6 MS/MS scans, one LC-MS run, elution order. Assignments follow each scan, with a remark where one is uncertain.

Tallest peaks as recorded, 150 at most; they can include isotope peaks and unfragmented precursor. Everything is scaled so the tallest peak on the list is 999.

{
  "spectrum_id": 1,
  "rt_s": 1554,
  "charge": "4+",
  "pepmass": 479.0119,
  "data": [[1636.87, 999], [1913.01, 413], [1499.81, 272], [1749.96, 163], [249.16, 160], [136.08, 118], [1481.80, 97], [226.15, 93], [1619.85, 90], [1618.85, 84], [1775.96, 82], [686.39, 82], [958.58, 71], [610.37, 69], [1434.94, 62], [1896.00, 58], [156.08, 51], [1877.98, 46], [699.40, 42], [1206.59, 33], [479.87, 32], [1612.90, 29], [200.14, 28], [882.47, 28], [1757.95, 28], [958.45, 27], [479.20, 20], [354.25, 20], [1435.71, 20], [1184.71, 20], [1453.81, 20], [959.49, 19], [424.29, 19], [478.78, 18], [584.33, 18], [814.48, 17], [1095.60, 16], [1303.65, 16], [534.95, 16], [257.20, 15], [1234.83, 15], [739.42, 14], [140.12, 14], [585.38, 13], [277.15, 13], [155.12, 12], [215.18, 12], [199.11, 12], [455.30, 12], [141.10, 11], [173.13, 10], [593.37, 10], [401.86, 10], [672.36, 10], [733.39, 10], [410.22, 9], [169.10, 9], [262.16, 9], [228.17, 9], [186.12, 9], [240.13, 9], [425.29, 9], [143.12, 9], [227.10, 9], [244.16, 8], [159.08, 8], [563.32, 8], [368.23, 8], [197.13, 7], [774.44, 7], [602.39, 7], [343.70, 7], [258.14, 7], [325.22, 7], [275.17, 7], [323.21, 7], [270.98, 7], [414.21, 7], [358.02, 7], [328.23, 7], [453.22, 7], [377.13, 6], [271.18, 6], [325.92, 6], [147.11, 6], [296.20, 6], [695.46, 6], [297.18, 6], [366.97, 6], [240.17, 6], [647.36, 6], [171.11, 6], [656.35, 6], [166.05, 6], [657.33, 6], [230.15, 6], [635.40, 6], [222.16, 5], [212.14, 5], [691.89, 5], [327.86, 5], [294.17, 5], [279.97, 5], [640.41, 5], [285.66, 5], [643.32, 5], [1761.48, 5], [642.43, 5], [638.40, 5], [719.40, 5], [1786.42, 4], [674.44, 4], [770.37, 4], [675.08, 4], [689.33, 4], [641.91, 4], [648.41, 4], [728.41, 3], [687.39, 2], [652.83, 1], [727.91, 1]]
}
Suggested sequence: YIHRFTNGGKEKRVAH (prob. 90%)
Chemical formula: C85H133N29O22
Matched intensity: 66%
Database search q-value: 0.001
Precursor neutral mass: 1912.018 Da
Residues whose order the peaks leave open: F5-T6, G8-K10, K12-A15
Peaks accounted for: 136.08 immonium Y, 143.12 internal-VA-CO, 156.08 y1, 171.11 internal-VA, 186.12 internal-GK, 230.15 internal-KE-CO, 240.13 internal-KE-H2O, 249.16 a2, 258.14 internal-KE, 277.15 b2, 285.66 b4^2, 294.17 internal-HR, 297.18 y5-NH3^2, 327.86 y9^3, 414.21 b3, 610.37 y5, 643.32 b11-H2O^2, 672.36 y12^2, 739.42 y6, 1095.60 y10, 1303.65 b11, 1481.80 y13-H2O, 1499.81 y13, 1618.85 y14-H2O, 1619.85 y14-H2O isotope, 1636.87 y14, 1749.96 y15, 1757.95 b15, 1913.01 prec

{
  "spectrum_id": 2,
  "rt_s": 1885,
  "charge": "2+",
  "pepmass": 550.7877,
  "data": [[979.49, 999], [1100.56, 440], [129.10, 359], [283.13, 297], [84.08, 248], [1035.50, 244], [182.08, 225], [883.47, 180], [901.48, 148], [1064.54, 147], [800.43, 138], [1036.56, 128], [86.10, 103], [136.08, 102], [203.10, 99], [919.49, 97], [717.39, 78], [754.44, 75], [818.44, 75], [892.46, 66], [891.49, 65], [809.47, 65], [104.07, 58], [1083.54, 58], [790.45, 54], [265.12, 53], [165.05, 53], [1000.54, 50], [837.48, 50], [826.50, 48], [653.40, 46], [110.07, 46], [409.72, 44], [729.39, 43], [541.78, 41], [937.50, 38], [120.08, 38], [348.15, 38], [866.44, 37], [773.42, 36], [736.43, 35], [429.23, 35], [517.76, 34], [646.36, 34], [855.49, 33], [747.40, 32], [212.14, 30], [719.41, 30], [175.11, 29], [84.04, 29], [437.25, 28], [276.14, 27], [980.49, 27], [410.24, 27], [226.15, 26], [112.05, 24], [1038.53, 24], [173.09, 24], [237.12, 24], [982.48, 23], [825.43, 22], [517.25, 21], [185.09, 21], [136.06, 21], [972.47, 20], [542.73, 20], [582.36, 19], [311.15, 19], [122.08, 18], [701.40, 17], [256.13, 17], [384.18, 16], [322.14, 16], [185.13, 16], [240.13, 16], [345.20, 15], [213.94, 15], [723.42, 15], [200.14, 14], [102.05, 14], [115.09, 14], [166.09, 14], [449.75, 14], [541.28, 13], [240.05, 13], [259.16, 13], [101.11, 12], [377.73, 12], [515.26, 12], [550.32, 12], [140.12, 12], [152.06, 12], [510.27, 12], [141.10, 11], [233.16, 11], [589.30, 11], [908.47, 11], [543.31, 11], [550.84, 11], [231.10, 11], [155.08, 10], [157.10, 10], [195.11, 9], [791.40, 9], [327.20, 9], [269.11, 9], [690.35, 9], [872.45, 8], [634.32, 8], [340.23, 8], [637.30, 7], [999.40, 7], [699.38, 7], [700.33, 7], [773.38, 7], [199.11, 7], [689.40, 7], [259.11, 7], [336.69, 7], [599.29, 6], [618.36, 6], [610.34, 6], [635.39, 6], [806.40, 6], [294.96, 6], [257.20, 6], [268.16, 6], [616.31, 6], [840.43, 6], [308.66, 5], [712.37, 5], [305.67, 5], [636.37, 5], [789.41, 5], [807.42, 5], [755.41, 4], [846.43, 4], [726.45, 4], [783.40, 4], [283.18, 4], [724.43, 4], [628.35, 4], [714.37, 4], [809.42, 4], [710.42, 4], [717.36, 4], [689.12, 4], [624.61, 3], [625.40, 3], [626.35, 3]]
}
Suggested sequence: KM[Oxidation]KELATTY (prob. 99%)
Chemical formula: C48H81N11O16S
Matched intensity: 40%
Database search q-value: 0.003
Precursor neutral mass: 1099.561 Da
Residues whose order the peaks leave open: K3-L5
Peaks accounted for: 84.04 immonium E-H2O, 84.08 immonium K-NH3, 86.10 immonium L/I, 101.11 a1, 102.05 immonium E, 136.08 immonium Y, 182.08 y1, 212.14 b2-CH4SO, 259.11 b2-NH3, 265.12 y2-H2O, 276.14 b2, 283.13 y2, 340.23 b3-CH4SO, 384.18 y3, 409.72 b7^2, 515.26 b4-H2O, 541.78 prec-H2O^2, 582.36 b5-CH4SO, 618.36 a5, 628.35 b5-H2O, 646.36 b5, 653.40 b6-CH4SO, 689.40 a6, 699.38 b6-H2O, 717.39 b6, 754.44 b7-CH4SO, 790.45 a7, 800.43 b7-H2O, 807.42 y7-H2O, 818.44 b7, 825.43 y7, 855.49 b8-CH4SO, 891.49 a8, 901.48 b8-H2O, 908.47 y8-CH4SO, 919.49 b8, 972.47 y8, 1100.56 prec

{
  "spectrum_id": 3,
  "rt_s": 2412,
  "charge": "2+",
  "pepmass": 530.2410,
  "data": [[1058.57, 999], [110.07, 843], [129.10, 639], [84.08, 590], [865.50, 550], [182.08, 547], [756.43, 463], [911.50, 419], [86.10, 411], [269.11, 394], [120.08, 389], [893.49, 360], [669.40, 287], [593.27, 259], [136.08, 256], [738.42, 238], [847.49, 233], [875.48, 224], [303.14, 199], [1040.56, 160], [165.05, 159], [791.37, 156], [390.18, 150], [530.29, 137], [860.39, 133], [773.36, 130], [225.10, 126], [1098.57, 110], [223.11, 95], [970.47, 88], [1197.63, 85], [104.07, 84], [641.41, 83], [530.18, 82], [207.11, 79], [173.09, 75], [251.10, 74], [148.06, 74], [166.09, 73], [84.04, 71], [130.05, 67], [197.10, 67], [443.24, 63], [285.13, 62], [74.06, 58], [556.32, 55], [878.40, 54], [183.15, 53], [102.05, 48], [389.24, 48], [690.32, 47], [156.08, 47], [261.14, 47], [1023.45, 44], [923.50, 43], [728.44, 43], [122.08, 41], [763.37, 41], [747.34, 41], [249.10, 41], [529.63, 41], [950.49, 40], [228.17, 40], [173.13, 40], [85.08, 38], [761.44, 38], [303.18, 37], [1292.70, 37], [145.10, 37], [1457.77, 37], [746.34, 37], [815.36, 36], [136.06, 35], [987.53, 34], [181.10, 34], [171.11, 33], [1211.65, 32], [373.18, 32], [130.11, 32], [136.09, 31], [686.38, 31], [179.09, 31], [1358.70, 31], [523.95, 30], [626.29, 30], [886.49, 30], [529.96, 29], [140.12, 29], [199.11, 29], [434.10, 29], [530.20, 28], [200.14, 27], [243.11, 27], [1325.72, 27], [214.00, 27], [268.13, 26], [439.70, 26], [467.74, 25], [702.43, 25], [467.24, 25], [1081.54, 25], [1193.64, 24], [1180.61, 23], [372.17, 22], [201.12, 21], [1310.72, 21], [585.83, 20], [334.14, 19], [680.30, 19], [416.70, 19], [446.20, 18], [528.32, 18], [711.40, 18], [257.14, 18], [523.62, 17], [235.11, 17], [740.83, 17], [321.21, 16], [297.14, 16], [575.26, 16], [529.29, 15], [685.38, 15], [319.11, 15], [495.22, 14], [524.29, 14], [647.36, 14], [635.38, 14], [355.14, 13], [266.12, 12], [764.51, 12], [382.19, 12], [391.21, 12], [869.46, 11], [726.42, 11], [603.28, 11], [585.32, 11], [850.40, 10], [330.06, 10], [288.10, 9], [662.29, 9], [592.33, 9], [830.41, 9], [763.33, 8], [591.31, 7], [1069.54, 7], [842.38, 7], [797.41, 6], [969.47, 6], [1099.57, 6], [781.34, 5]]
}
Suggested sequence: FSRSDPTSY (prob. 98%)
Chemical formula: C46H66N12O17
Matched intensity: 20%
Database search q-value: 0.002
Precursor neutral mass: 1058.467 Da
Residues whose order the peaks leave open: F1-S2, S4-D5
Peaks accounted for: 74.06 immonium T, 120.08 immonium F, 136.08 immonium Y, 182.08 y1, 207.11 a2, 235.11 b2, 251.10 y2-H2O, 269.11 y2, 297.14 b5^2, 391.21 b3, 439.70 b8^2, 446.20 internal-SRSD, 575.26 b5-H2O, 593.27 b5, 690.32 b6, 763.37 a7, 773.36 b7-H2O, 791.37 b7, 850.40 a8, 860.39 b8-H2O, 878.40 b8
Looks chimeric with: ATNRIISHF/2 at m/z 529.79, with 166.09 y1, 173.09 b2, 303.14 y2, 390.18 y3, 443.24 b4, 556.32 b5, 669.40 b6, 756.43 b7, 886.49 y7, 893.49 b8, 987.53 y8

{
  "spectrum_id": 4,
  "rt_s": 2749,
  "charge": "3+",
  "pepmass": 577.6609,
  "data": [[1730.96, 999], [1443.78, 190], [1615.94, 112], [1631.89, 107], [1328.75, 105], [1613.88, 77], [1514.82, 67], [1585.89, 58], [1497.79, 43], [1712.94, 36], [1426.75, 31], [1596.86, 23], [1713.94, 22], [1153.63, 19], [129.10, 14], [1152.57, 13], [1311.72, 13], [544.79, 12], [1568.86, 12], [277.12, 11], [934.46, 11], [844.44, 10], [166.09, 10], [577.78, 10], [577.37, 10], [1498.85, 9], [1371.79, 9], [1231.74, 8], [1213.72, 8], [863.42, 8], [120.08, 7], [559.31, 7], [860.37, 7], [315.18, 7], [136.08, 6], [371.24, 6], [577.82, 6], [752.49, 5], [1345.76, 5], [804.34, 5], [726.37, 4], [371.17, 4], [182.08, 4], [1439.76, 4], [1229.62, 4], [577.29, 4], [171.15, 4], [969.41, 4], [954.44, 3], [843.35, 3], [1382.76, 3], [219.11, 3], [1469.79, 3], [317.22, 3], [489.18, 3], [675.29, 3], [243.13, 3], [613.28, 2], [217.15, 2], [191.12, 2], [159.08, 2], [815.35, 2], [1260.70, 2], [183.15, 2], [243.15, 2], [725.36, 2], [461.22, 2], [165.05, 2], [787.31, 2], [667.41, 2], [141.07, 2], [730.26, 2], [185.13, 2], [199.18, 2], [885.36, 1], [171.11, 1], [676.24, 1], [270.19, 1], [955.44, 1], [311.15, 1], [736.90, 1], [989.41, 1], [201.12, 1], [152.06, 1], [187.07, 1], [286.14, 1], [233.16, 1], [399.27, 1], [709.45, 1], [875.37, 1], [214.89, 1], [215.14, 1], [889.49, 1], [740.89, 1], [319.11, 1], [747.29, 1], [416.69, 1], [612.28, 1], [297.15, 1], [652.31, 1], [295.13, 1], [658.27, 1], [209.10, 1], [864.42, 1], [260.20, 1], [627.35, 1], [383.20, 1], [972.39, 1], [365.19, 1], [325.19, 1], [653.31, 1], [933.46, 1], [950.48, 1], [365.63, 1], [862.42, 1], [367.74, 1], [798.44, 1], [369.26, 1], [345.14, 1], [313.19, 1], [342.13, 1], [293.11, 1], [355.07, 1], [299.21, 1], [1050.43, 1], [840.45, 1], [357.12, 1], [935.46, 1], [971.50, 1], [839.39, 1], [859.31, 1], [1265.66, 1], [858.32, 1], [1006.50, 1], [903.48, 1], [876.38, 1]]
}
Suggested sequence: DAKRLIGRRFDDAVV (prob. 90%)
Chemical formula: C75H127N25O22
Matched intensity: 77%
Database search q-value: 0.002
Precursor neutral mass: 1729.961 Da
Residues whose order the peaks leave open: K3-R4, L5-F10
Peaks accounted for: 120.08 immonium F, 159.08 a2, 187.07 b2, 217.15 y2, 286.14 internal-DAV, 297.15 b3-H2O, 798.44 b14-H2O^2, 1213.72 b10, 1260.70 y11, 1311.72 b11-NH3, 1328.75 b11, 1426.75 b12-NH3, 1443.78 b12, 1497.79 b13-NH3, 1514.82 b13, 1585.89 a14, 1596.86 b14-NH3, 1613.88 b14, 1615.94 y14, 1730.96 prec

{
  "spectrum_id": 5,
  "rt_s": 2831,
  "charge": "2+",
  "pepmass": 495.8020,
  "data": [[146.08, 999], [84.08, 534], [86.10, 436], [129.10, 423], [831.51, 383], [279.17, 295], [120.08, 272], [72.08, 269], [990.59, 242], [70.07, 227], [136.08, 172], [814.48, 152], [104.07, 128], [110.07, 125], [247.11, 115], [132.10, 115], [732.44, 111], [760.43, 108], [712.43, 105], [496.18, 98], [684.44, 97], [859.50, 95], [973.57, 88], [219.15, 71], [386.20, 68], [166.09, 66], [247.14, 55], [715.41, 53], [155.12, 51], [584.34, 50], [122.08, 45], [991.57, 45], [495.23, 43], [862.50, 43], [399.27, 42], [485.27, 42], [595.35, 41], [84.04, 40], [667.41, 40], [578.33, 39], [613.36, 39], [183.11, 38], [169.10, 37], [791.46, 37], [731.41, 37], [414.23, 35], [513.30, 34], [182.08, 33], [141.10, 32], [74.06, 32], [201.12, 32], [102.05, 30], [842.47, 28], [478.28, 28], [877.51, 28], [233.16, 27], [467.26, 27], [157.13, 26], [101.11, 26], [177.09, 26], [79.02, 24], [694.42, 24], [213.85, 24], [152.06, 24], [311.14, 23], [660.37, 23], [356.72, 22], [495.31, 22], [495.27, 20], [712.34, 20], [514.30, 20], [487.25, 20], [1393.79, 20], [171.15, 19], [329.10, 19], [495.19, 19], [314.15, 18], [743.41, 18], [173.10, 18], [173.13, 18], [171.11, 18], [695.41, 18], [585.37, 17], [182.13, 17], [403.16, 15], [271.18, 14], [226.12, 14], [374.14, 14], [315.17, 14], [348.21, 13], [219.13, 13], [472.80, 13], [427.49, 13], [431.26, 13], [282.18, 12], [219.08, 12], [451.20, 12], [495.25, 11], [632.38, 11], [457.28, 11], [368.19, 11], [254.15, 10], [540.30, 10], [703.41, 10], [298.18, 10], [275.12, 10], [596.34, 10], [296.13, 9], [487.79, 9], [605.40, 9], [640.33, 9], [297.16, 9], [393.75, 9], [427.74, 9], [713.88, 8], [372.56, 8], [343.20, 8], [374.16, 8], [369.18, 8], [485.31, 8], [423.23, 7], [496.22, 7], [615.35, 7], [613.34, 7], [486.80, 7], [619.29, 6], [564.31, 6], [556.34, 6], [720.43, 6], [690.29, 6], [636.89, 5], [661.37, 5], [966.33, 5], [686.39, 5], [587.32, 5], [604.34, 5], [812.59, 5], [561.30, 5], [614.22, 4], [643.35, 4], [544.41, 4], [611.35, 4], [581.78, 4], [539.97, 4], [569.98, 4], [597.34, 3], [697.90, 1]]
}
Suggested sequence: KAADKVVFL (prob. 99%)
Chemical formula: C47H79N11O12
Matched intensity: 43%
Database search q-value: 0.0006
Precursor neutral mass: 989.589 Da
Residues whose order the peaks leave open: none
Peaks accounted for: 72.08 immonium V, 84.08 immonium K-NH3, 86.10 immonium L/I, 101.11 a1, 120.08 immonium F, 132.10 y1, 182.13 b2-H2O, 183.11 b2-NH3, 254.15 b3-NH3, 271.18 b3, 279.17 y2, 298.18 b6-H2O^2, 315.17 internal-ADK, 343.20 internal-DKV, 348.21 b7-NH3^2, 356.72 b7^2, 368.19 b4-H2O, 369.18 b4-NH3, 386.20 b4, 414.23 internal-ADKV, 486.80 prec-H2O^2, 514.30 b5, 585.37 a6, 595.35 b6-H2O, 596.34 b6-NH3, 597.34 b6-NH3 isotope, 605.40 y5, 613.36 b6, 684.44 a7, 694.42 b7-H2O, 695.41 b7-NH3, 712.43 b7, 720.43 y6, 791.46 y7, 831.51 a8, 842.47 b8-NH3, 859.50 b8, 862.50 y8, 990.59 prec

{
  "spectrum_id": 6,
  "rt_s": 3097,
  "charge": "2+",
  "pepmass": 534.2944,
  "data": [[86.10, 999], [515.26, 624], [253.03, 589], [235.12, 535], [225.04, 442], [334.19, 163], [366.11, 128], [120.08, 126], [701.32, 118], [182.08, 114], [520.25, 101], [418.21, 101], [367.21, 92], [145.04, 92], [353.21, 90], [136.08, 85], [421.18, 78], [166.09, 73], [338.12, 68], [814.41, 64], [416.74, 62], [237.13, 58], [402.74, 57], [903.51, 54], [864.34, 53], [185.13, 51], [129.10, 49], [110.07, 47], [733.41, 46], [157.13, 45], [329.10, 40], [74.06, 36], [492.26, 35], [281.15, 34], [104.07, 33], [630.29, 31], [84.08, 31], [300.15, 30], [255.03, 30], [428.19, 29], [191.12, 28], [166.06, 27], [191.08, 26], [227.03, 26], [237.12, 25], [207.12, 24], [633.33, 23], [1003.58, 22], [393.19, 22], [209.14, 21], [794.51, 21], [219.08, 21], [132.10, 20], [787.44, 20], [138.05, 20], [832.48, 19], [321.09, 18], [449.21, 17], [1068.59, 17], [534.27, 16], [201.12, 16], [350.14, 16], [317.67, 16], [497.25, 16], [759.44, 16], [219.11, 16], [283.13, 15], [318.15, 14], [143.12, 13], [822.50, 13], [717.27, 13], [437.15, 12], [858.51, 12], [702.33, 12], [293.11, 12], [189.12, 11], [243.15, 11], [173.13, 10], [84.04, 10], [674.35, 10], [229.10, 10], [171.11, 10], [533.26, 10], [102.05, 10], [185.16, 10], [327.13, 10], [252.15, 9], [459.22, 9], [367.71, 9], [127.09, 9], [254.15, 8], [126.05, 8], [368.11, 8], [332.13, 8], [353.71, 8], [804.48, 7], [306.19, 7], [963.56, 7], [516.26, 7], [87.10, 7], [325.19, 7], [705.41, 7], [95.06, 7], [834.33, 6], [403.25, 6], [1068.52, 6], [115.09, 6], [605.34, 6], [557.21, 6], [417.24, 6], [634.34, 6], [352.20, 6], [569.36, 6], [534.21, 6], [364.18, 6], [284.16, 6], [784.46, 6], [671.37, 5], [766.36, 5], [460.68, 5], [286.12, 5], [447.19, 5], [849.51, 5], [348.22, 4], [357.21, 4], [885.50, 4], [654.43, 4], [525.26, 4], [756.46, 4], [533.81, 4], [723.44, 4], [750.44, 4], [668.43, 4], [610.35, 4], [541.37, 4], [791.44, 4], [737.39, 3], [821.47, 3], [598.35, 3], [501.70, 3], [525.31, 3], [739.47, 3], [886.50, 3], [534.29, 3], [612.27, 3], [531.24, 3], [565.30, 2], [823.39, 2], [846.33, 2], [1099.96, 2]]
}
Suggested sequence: M[Oxidation]AVEKVLVY (prob. 55%)
Precursor neutral mass: 1066.574 Da
Peaks accounted for: 84.04 immonium E-H2O, 84.08 immonium K-NH3, 86.10 immonium L/I, 87.10 immonium L/I isotope, 102.05 immonium E, 136.08 immonium Y, 182.08 y1, 191.08 a2, 219.08 b2, 254.15 b3-CH4SO, 281.15 y2, 300.15 internal-AVE, 318.15 b3, 357.21 internal-VEK, 367.21 y6-NH3^2, 367.71 y6-NH3^2 isotope, 416.74 y7-NH3^2, 417.24 y7-NH3^2 isotope, 447.19 b4, 610.35 b6-CH4SO, 674.35 b6, 723.44 b7-CH4SO, 733.41 y6-NH3, 750.44 y6, 759.44 a7, 787.44 b7, 822.50 b8-CH4SO, 832.48 y7-NH3, 849.51 y7, 903.51 y8-NH3

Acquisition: Species in the dataset: Homo sapiens and Human immunodeficiency virus 1. HLA class I-peptide complexes immunoprecipitated with W6/32 from infected cells, acid-eluted, RP-HPLC pre-fractionated into odd/even pools; nanoLC C18 60 min gradient, Q Exactive HF-X DDA, HCD. Sample details: strain: CD4.221-C*12:02; material: B lymphoblastoid cells; treatment: HIV-1 NL4-3 infection; genotype: virus wild type; time: 3 days post infection; extract: HLA class I peptides (W6/32 immunoprecipitation); fraction: odd fraction pool. No protease was added before measurement.